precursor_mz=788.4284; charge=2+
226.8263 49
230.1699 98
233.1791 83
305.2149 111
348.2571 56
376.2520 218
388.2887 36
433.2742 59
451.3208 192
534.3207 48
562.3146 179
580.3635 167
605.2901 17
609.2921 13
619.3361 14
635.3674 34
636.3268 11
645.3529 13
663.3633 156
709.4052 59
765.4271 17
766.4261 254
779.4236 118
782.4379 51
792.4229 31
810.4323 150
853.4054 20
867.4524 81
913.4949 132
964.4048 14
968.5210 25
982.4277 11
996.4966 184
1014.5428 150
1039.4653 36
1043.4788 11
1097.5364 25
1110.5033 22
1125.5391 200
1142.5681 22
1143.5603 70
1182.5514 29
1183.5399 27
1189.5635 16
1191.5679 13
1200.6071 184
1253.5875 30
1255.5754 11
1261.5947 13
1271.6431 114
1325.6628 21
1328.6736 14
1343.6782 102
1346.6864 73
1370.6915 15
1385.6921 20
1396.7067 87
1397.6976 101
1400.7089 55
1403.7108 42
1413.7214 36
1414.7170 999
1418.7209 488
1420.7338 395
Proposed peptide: (tmtpro)-AGETFGEEK(tmtpro)
Match probability: 99%
Other contenders: none in contention
Modifications: a TMTpro tag on the N-terminus and a TMTpro tag on K9 | Formula: C57[13C]14H112N12[15N]4O23 | Calculated mass: 1574.8437 Da | Mass error: -0.9 ppm | Intensity explained: 47% | Bond coverage: 8 of 8
Marked peaks:
226.8263 49 unknown
230.1699 98 unknown
233.1791 83 unknown
305.2149 111 tag ion
348.2571 56 a1
376.2520 218 b1
388.2887 36 unknown
433.2742 59 b2
451.3208 192 y1
534.3207 48 a3
562.3146 179 b3
580.3635 167 y2
605.2901 17 unknown
609.2921 13 unknown
619.3361 14 unknown
635.3674 34 a4
636.3268 11 unknown
645.3529 13 b4-H2O
663.3633 156 b4
709.4052 59 y3
765.4271 17 unknown
766.4261 254 y4
779.4236 118 parent-H2O^2
782.4379 51 a5
792.4229 31 b5-H2O
810.4323 150 b5
853.4054 20 unknown
867.4524 81 b6
913.4949 132 y5
964.4048 14 unknown
968.5210 25 unknown
982.4277 11 unknown
996.4966 184 b7
1014.5428 150 y6
1039.4653 36 unknown
1043.4788 11 unknown
1097.5364 25 a8
1110.5033 22 unknown
1125.5391 200 b8
1142.5681 22 unknown
1143.5603 70 unknown
1182.5514 29 unknown
1183.5399 27 unknown
1189.5635 16 unknown
1191.5679 13 unknown
1200.6071 184 y8
1253.5875 30 unknown
1255.5754 11 unknown
1261.5947 13 unknown
1271.6431 114 unknown
1325.6628 21 unknown
1328.6736 14 unknown
1343.6782 102 unknown
1346.6864 73 unknown
1370.6915 15 unknown
1385.6921 20 unknown
1396.7067 87 unknown
1397.6976 101 unknown
1400.7089 55 unknown
1403.7108 42 unknown
1413.7214 36 unknown
1414.7170 999 unknown
1418.7209 488 unknown
1420.7338 395 unknown

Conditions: Protease used: trypsin. Measurements were performed with Orbitrap Fusion Lumos as the instrument.